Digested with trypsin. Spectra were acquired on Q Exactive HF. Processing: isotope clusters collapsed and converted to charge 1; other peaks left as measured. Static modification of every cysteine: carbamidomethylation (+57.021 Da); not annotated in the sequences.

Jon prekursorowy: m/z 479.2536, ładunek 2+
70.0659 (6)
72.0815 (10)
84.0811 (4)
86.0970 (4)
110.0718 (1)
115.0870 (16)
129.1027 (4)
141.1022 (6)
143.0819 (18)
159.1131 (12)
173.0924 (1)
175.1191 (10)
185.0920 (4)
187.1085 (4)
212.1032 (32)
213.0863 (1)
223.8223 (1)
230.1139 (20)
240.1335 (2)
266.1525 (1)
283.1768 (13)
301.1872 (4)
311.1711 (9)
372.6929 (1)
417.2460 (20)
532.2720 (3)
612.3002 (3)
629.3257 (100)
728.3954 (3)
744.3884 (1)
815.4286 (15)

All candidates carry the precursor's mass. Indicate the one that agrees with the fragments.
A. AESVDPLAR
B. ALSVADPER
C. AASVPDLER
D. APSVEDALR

C fits best. Matched b and y ion counts: 1 for A, 1 for B, 8 for C and 1 for D.

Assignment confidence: almost certain
Annotated peaks:
imm. P	70.0659
imm. V	72.0815
imm. L/I	86.0970
a2	115.0870
b2	143.0819
internal SV-CO	159.1131
y1	175.1191
internal PD-CO	185.0920
internal SV	187.1085
b3-H2O	212.1032
internal PD	213.0863
b3	230.1139
b4-H2O	311.1711
y3	417.2460
y4	532.2720
y5-NH3	612.3002
y5	629.3257
y6	728.3954
y7	815.4286